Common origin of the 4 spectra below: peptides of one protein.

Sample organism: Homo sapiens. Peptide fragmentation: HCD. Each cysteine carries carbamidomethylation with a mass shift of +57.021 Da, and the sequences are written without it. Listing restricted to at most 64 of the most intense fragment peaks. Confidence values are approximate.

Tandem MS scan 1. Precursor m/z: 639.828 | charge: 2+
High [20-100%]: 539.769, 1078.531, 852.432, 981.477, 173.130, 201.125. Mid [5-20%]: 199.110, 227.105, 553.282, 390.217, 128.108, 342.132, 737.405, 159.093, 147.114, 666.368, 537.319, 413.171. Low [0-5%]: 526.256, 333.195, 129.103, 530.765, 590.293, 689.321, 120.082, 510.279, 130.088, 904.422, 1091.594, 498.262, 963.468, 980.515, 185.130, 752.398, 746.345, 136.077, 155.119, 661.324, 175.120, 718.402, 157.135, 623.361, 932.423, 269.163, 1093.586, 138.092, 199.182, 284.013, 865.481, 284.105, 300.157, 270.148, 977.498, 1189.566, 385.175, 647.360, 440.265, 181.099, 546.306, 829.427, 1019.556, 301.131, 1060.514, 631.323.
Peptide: VTPEDALYGWK - 0.99
Peaks accounted for:
mz,ion
539.77,y9++
1078.53,y9
852.43,y7
981.48,y8
173.13,a2
201.13,b2
199.11,TP internal
227.11,PE internal
553.28,y4
390.22,y3
342.13,PED internal
737.41,y6
159.09,imm(W)
147.11,y1
666.37,y5
413.17,PEDA internal
526.26,PEDAL internal
333.20,y2
129.10,y1-H2O
530.77,y9-H2O++
590.29,y10++
689.32,PEDALY internal
130.09,y1-NH3
963.47,y8-H2O
185.13,AL internal
136.08,imm(Y)
157.14,AL-CO internal
300.16,DAL internal
181.10,TP-H2O internal
1060.51,y9-H2O

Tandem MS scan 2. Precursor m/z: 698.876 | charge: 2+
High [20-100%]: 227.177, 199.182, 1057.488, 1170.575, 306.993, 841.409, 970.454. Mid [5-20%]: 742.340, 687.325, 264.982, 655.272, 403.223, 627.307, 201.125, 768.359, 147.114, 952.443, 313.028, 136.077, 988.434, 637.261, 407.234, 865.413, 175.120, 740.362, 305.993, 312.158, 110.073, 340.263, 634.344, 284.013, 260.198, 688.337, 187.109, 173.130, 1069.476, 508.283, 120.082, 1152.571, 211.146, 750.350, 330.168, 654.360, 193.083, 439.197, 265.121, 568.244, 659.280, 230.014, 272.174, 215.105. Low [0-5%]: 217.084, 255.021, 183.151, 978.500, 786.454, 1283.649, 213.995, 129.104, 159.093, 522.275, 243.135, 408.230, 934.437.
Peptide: LLLSEVDSHPLSS - 0.99
Peaks accounted for:
mz,ion
227.18,b2
199.18,a2
1057.49,y10
1170.58,y11
841.41,y8
970.45,y9
742.34,y7
403.22,y4
627.31,y6
201.13,LS internal
952.44,y9-H2O
312.16,LSE-H2O internal
110.07,imm(H)
340.26,b3
187.11,VD-CO internal
173.13,LS-CO internal
1152.57,y11-H2O
211.15,PL internal
330.17,LSE internal
193.08,y2
439.20,VDSH internal
215.11,VD internal
217.08,SE internal
183.15,PL-CO internal
1283.65,y12
522.28,y5-H2O

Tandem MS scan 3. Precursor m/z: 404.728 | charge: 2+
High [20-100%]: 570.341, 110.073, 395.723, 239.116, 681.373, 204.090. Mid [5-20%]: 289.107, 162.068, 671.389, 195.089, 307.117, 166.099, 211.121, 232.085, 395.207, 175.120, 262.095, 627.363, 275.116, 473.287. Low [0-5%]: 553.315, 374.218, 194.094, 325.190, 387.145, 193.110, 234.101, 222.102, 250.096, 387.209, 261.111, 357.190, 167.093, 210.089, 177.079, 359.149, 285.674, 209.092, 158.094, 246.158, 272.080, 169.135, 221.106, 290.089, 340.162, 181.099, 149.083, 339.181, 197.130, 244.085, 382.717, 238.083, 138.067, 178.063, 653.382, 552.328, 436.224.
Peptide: HTPVQAR - 0.99
Peaks accounted for:
mz,ion
570.34,y5
110.07,imm(H)
395.72,precursor-H2O++
239.12,b2
671.39,y6
211.12,a2
175.12,y1
473.29,y4
553.32,y5-NH3
374.22,y3
325.19,PVQ internal
357.19,y3-NH3
285.67,y5++
158.09,y1-NH3
246.16,y2
169.14,PV-CO internal
221.11,b2-H2O
197.13,PV internal
653.38,y6-H2O

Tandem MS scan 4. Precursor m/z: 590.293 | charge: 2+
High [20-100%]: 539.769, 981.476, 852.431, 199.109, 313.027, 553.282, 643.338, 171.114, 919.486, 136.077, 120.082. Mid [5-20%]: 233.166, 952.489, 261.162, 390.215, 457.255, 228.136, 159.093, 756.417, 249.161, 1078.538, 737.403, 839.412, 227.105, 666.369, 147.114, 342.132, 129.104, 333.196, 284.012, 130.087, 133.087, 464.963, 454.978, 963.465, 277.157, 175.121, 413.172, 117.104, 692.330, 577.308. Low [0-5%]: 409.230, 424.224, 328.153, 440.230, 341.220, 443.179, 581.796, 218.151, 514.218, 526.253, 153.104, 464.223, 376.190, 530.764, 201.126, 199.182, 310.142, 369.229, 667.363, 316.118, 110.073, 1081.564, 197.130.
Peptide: TPEDALYGWK - 0.99
Peaks accounted for:
mz,ion
539.77,y9++
981.48,y8
852.43,y7
199.11,b2
553.28,y4
171.11,a2
136.08,imm(Y)
390.22,y3
159.09,imm(W)
249.16,LY-CO internal
1078.54,y9
737.40,y6
227.11,PE internal
666.37,y5
147.11,y1
342.13,PED internal
129.10,y1-H2O
333.20,y2
130.09,y1-NH3
963.47,y8-H2O
277.16,LY internal
413.17,PEDA internal
328.15,b3
443.18,b4
514.22,b5
526.25,PEDAL internal
530.76,y9-H2O++
310.14,b3-H2O
316.12,EDA internal

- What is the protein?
  Pantetheine hydrolase VNN2 (VNN2, O95498).

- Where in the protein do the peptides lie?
  VTPEDALYGWK (77-87), TPEDALYGWK (78-87), HTPVQAR (118-124), LLLSEVDSHPLSS (299-311).

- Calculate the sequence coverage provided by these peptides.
  That is 31 of 520 residues, so 6%.